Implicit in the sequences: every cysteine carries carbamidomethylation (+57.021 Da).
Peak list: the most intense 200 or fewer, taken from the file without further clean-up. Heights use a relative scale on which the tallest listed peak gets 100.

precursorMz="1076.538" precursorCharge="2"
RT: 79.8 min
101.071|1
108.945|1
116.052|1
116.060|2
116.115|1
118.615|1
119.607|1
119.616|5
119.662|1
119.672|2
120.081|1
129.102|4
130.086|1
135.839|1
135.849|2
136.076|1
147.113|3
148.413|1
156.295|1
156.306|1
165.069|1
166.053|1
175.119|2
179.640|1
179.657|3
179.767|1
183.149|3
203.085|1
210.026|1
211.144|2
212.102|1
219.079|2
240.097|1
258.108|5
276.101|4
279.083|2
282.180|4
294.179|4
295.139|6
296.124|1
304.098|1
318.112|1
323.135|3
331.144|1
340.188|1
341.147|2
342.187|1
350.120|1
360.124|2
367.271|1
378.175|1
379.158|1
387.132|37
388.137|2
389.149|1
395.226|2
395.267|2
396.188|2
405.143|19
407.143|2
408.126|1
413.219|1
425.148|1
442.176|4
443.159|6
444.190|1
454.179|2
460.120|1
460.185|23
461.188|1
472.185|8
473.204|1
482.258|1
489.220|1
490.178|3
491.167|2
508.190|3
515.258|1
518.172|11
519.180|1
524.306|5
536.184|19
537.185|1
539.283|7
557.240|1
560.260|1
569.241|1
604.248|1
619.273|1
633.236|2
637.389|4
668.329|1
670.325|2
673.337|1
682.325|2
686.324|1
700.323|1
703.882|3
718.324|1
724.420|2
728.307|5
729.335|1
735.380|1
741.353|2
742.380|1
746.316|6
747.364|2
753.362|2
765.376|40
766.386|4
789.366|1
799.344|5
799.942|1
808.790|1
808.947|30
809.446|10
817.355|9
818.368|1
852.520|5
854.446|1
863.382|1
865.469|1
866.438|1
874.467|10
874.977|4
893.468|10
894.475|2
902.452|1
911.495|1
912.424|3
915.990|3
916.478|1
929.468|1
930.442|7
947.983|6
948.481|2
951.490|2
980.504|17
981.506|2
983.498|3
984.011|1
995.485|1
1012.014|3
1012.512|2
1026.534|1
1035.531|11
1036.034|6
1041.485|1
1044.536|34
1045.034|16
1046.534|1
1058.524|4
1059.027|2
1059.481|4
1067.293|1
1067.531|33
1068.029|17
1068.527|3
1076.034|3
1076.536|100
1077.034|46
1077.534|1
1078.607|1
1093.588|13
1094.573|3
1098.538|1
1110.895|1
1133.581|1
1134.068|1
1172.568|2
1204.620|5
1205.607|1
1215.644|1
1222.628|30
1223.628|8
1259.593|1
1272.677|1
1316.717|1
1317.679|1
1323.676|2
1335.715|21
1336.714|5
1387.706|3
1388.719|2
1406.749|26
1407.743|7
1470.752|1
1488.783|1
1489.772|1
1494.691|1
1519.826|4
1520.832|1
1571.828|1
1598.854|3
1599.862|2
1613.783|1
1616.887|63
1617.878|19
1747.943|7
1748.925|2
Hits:
* EGAM(ox)MPIAIELSKPEGSTFK	99%
Modified residues: oxidation on M4 | Chemical formula: C94H154N22O31S2 | Intensity explained: 80% | Backbone bonds with an ion: 19 of 19 | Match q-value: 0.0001 | Neutral mass: 2151.061 Da
Peak labels: precursor^2 (1076.536) | y15 (1616.887) | precursor^2 isotope (1077.034) | y7 (765.376) | b4-H2O (387.132) | precursor-CH4SO^2 (1044.536) | precursor-H2O^2 (1067.531) | y15^2 (808.947) | y11 (1222.628) | y13 (1406.749) | y12 (1335.715) | y15 isotope (1617.878) | b5 (536.184) | b4 (405.143) | y9 (980.504) | precursor-H2O^2 isotope (1068.029) | precursor-CH4SO^2 isotope (1045.034) | y10 (1093.588) | b5-H2O (518.172) | y16^2 (874.467) | y15^2 isotope (809.446) | y8 (893.468) | b8 (817.355) | b5-CH4SO (472.185) | y11 isotope (1223.628) | b9 (930.442) | y13 isotope (1407.743) | y5 (539.283) | y17^2 (947.983) | b7 (746.316) | b3 (258.108) | internal-PIAIE (524.306) | y11-H2O (1204.620) | b7-H2O (728.307) | b8-H2O (799.344) | y12 isotope (1336.714) | internal-GAM(ox) (276.101) | y14 (1519.826) | y2 (294.179) | internal-PIAIEL (637.389) | b10 (1059.481) | internal-PIA (282.180) | y7 isotope (766.386) | y1-H2O (129.102) | y1 (147.113) | y18^2 (983.498) | y19^2 (1012.014) | b9-H2O (912.424) | b13 (1387.706) | internal-PI-CO (183.149) | y17-CH4SO^2 (915.990) | precursor-H2O^2 2nd isotope (1068.527) | a5 (508.190) | y13^2 (703.882) | b6 (633.236) | y7-H2O (747.364) | b4-H2O isotope (388.137) | b8-CH4SO (753.362) | b4-CH4SO (341.147) | internal-GAM(ox)M (407.143) | y9 isotope (981.506) | y3 (395.226) | internal-M(ox)M (279.083) | b7-CH4SO (682.325) | internal-AM(ox) (219.079) | b13 isotope (1388.719) | internal-PI (211.144) | y19^2 isotope (1012.512) | y8 isotope (894.475) | y17^2 isotope (948.481) | internal-PIAI (395.267) | b11 (1172.568) | b10-CH4SO (995.485) | y14 isotope (1520.832) | a9 (902.452) | imm. F (120.081) | y16-H2O^2 (865.469) | b9-CH4SO (866.438) | b12 (1259.593) | b5 isotope (537.185) | b15 (1613.783) | y15-H2O^2 (799.942) | precursor^2 2nd isotope (1077.534) | y11-NH3 (1205.607) | a8 (789.366) | internal-M(ox)MPI (489.220) | internal-AM(ox)M (350.120) | y6 (668.329) | b3-H2O (240.097) | y1-NH3 (130.086) | internal-MPI (342.187) | b6-CH4SO (569.241) | internal-PEGSTF (619.273) | a7 (718.324) | b5-H2O isotope (519.180) | y4 (482.258) | internal-MPIA (413.219)

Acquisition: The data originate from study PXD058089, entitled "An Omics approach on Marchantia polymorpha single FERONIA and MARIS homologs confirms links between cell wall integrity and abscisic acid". Taxonomy: Marchantia polymorpha. Sample conditions: run type: fraction series; material: thallus with rhizoids; pooled conditions: Tak-1, Tak-2, Mpfer-1, Mpmri-1; extract: strong cation exchange fractionation; fraction: SCX fraction 7. Digestion: trypsin. Spectra were recorded on Q Exactive Plus using HCD fragmentation.